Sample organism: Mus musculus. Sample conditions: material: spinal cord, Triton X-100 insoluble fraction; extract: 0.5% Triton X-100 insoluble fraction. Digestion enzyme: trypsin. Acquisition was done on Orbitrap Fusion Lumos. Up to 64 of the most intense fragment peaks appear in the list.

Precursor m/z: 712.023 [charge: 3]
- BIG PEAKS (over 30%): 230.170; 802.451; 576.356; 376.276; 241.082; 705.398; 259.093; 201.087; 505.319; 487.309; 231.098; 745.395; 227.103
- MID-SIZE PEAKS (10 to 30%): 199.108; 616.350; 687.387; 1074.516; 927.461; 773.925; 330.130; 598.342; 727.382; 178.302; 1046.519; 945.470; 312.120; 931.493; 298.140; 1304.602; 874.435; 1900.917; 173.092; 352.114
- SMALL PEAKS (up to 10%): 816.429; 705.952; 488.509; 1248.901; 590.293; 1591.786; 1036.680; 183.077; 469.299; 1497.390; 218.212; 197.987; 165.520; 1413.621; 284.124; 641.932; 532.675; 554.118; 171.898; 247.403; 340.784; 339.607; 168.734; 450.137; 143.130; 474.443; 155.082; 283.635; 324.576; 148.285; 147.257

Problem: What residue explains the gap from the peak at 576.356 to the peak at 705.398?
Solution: Taking the difference yields 129.042, in agreement with glutamate (E), residue mass 129.043.

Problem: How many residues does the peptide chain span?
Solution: Number of residues: 14.

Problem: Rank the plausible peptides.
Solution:
#1 EEAEEK[+229.1629]EEEPEAEK[+229.1629], high

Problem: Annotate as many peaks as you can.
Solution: 173.092 is internal EA-28, 183.077 is internal EA-18, 199.108 is internal EP-28, 201.087 is internal EA, 227.103 is internal EP, 230.170 is cleaved tag, 231.098 is a2, 241.082 is b2-18, 259.093 is b2, 298.140 is internal PEA, 312.120 is b3-18, 330.130 is b3, 376.276 is y1, 487.309 is y2-18, 505.319 is y2, 576.356 is y3, 598.342 is internal EEK[+229.1629]-18, 616.350 is internal EEK[+229.1629], 687.387 is y4-18, 705.398 is y4, 745.395 is internal EEK[+229.1629]E, 773.925 is y9^2+, 802.451 is y5, 927.461 is b6-18, 931.493 is y6, 945.470 is b6, 1046.519 is a7, 1074.516 is b7